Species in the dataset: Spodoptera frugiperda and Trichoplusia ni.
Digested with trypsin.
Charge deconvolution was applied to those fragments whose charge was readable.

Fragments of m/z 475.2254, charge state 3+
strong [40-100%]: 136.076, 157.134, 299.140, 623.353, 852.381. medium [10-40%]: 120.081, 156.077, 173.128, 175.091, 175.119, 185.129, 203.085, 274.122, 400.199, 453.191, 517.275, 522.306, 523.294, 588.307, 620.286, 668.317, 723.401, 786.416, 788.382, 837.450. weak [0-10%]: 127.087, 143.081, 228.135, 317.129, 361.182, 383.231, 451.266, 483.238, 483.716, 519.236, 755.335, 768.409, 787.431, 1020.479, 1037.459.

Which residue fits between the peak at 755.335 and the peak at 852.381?
Gap of 97.046 observed, consistent with residue mass 97.053 for proline (P).

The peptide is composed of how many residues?
13 residues in total.

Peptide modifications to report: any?
Yes, this peptide carries oxidation on M10.

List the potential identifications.
LAAMANPAHM(ox)PFH
Conf.: 0.99

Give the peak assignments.
  120.081 imm(F)
  156.077 y1
  157.134 a2
  185.129 b2
  274.122 y4 2+
  317.129 internal MAN
  400.199 y3
  453.191 internal PAHM(ox)
  483.238 y4-CH4SO
  483.716 y8 2+
  519.236 y9 2+
  755.335 y6
  788.382 y7-CH4SO
  852.381 y7
  1037.459 y9

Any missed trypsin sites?
No.

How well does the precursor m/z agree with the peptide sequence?
By calculation the m/z is 475.2252, which means an error of +0.5 ppm.